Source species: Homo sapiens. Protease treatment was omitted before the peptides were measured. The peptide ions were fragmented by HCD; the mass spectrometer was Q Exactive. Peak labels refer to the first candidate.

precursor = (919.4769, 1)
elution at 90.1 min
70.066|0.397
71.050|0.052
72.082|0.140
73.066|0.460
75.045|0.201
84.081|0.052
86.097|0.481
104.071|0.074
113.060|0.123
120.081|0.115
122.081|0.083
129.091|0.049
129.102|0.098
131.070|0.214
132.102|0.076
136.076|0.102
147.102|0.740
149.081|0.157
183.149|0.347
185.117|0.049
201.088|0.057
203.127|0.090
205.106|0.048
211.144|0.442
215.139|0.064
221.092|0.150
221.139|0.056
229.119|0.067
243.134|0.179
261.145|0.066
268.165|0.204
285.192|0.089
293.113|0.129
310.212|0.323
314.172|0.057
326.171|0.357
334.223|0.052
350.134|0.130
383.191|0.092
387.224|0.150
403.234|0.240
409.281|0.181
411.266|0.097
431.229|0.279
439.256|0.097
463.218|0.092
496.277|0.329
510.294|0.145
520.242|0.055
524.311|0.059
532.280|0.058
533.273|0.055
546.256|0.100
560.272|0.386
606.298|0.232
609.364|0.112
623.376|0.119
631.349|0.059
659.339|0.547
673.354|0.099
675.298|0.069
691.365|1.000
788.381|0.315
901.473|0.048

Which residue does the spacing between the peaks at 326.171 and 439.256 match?
The distance between the peaks is 113.085, which fits the residue mass of leucine or isoleucine (L/I), 113.084.

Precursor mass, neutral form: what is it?
918.470 Da. Working: subtract the proton mass 1.00728 from the m/z, then multiply by 1.

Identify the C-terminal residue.
Leucine or isoleucine (L/I).

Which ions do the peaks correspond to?
132.10 [y1]; 261.15 [y2]; 691.37 [y6]; 229.12 [b2]; 326.17 [b3]; 439.26 [b4]; 496.28 [b5]; 659.34 [b6]; 788.38 [b7]; 243.13 [y2-H2O]; 463.22 [y4-H2O]; 673.35 [y6-H2O]; 631.35 [a6]; 901.47 [parent-H2O]; 268.17 [int(PLG)]; 350.13 [int(GYE)]; 383.19 [int(DPLG)]; 431.23 [int(PLGY)]; 560.27 [int(PLGYE)]; 70.07 [imm. P]; 86.10 [imm. L/I]; 136.08 [imm. Y]

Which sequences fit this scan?
LDPLGYEI
Posterior probability: 99%

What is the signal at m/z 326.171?
The peak at m/z 326.171 comes from b3, that is, the first 3 residues (LDP), charge 1+.

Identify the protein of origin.
Nuclear pore complex protein Nup107 (NUP107, P57740), residues 916 to 923.

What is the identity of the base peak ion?
Identity of m/z 691.365: y6 - the last 6 residues (PLGYEI), charge 1+.

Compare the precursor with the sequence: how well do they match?
The calculated value is m/z 919.4771, and the resulting error is -0.2 ppm.